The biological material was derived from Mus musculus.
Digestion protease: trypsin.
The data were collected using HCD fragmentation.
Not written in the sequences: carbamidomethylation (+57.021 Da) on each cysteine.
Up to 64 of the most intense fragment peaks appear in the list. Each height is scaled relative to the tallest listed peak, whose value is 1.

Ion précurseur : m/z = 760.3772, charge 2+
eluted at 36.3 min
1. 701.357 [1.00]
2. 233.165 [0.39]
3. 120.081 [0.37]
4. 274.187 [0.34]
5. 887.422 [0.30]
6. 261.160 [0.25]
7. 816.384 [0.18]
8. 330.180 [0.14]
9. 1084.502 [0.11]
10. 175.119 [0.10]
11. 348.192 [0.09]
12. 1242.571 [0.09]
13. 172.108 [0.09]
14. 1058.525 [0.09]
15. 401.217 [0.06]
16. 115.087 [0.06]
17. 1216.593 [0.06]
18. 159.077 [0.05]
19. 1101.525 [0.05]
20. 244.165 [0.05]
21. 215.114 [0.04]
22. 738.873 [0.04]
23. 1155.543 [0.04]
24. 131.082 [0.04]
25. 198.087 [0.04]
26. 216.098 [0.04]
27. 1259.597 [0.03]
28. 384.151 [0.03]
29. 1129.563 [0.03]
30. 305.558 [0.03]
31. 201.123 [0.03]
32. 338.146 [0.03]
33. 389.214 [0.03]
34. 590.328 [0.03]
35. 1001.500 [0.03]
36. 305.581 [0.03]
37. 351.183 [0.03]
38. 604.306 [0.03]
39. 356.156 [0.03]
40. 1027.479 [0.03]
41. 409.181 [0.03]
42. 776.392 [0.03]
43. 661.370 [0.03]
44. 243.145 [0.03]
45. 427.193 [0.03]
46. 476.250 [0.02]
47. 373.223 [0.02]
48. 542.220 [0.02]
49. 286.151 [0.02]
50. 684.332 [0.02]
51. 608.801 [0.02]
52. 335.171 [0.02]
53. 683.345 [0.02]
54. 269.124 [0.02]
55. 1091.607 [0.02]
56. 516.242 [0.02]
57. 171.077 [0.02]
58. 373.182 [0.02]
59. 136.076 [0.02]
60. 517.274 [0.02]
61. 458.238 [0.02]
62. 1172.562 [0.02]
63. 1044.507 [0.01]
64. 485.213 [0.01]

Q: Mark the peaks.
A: 175.12 y1 +R | 274.19 y2 +V | 389.21 y3 +D | 517.27 y4 +Q | 604.31 y5 +S | 701.36 y6 +P | 816.38 y7 +D | 887.42 y8 +A | 1044.51 y9 +R[Deamidated] | 1101.53 y10 +G | 1172.56 y11 +A | 1259.60 y12 +S | 261.16 b2 +FL | 348.19 b3 +S | 476.25 b5 +AG | 683.35 y6-H2O | 684.33 y6-NH3 | 1027.48 y9-NH3 | 1084.50 y10-NH3 | 1155.54 y11-NH3 | 1242.57 y12-NH3 | 330.18 b3-H2O | 401.22 b4-H2O | 458.24 b5-H2O | 233.17 a2 | 131.08 int(SA-CO) | 159.08 int(SA) | 198.09 int(SQ-H2O) | 201.12 int(LS) | 215.11 int(GR[Deamidated]) | 216.10 int(SQ) | 286.15 int(AGR[Deamidated]) | 373.18 int(SAGR[Deamidated]) | 120.08 immonium F

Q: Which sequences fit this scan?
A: FLSAGR[Deamidated]ADPSQDVR, 90%

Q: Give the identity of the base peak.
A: m/z 701.357 is labelled y6, which refers to the last 6 residues (PSQDVR), charge 1+.

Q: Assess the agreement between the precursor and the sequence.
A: The error is -1.9 ppm, given a calculated m/z of 760.3786.

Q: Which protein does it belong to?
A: Collagen alpha-1(VI) chain (Col6a1, Q04857), residues 856 to 869.

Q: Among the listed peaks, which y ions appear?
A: y1, y2, y3, y4, y5, y6, y7, y8, y9, y10, y11 and y12.